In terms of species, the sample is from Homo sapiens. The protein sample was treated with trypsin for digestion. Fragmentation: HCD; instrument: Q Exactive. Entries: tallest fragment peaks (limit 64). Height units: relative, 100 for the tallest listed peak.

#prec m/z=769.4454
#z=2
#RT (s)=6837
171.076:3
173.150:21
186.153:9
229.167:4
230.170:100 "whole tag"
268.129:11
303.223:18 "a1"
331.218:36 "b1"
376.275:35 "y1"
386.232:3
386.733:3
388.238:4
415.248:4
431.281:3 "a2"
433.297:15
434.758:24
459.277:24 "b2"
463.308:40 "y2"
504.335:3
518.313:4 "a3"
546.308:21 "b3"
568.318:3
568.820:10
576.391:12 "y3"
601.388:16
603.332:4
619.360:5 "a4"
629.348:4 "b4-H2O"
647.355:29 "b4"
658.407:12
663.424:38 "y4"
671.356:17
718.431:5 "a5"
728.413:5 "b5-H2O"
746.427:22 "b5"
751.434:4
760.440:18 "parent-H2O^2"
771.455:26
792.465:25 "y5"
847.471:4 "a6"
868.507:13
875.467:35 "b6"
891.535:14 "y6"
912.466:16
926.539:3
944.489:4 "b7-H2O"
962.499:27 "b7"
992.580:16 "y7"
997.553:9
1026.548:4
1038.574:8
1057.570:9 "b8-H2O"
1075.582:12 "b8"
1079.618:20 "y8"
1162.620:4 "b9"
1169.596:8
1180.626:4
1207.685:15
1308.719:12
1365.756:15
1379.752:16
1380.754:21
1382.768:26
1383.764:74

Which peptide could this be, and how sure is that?
[TMT6plex]-TQSTVESLSK[TMT6plex] (0.99)

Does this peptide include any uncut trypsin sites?
Count: 0.

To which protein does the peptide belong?
Glycerol kinase 3 (GK3, Q14409), residues 119 to 128 (shared; other genes: 1).

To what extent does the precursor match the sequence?
Expected m/z 769.4455; deviation -0.2 ppm.

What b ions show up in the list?
b1, b2, b3, b4, b5, b6, b7, b8 and b9.